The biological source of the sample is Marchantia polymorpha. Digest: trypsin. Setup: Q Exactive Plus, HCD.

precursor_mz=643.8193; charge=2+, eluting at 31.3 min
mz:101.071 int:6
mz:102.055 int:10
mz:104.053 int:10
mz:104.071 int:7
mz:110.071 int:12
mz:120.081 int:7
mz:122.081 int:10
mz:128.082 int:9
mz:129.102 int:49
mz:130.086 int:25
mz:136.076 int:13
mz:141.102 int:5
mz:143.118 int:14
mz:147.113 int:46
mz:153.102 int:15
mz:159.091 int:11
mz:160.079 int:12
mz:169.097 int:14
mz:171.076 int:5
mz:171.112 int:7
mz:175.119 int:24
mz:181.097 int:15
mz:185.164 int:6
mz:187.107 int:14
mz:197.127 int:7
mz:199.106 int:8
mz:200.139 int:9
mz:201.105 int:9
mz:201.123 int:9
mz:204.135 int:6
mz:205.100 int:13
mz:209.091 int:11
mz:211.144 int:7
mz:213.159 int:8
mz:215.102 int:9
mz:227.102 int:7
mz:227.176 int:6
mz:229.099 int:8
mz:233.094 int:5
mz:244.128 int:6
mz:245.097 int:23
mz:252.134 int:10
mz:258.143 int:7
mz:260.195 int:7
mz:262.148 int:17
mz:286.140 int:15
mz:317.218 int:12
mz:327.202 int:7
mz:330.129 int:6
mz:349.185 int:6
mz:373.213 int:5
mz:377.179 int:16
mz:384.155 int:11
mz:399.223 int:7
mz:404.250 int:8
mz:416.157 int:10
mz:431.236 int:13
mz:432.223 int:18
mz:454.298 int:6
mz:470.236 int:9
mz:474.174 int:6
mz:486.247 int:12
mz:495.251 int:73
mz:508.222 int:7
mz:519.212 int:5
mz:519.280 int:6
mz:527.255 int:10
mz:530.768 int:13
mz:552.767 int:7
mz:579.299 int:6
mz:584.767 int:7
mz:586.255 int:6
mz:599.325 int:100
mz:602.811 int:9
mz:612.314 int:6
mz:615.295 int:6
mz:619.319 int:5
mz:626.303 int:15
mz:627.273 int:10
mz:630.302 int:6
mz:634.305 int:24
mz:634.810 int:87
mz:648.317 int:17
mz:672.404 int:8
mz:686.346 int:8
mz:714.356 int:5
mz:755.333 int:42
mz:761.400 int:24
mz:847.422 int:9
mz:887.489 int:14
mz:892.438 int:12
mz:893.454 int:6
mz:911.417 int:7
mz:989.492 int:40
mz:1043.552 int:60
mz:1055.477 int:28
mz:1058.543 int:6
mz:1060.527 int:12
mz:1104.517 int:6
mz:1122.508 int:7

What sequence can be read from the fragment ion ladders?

Neutral mass 1285.624 Da (precursor m/z 643.8193, 2+).

y ions read from the C-terminal end; the starting point is water plus a proton (19.018):
y1 147.113: +128.095 = K
y3 404.250: +257.137 = possibly E + K, or R + T
y4 519.280: +115.030 = D
y5 648.317: +129.037 = E
y6 761.400: +113.083 = L/I
y7 892.438: +131.038 = M
y8 989.492: +97.054 = P
y9 1060.527: +71.035 = A
From the end of the y ladder to the whole peptide (MH+): 226.10 = possibly E + P

What the steps support is [gap 226.10]APMLED[gap 257.137]K; they leave the rest open. I and L are not distinguished.

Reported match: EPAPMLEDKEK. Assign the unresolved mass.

EP weighs 226.095, for the gap of 226.10.
KE weighs 257.138, for the gap of 257.137.
Its calculated mass is 1285.622 Da, and the precursor gives 1285.624.

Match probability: 99%
Peaks accounted for: 102.06 is a1+, 104.05 is immonium M, 129.10 is y1-H2O+, 130.09 is y1-NH3+, 147.11 is y1+, 199.11 is a2+, 209.09 is b2-H2O+, 227.10 is b2+, 258.14 is y2-H2O+, 377.18 is b4-H2O+, 404.25 is y3+, 486.25 is y8-H2O++, 495.25 is y8++, 508.22 is b5-H2O+, 519.28 is y4+, 530.77 is y9++, 579.30 is y10++, 586.26 is int. PMLED, 630.30 is y5-H2O+, 634.81 is prec-H2O++, 648.32 is y5+, 761.40 is y6+, 892.44 is y7+, 989.49 is y8+, 1060.53 is y9+, 1122.51 is b10-H2O+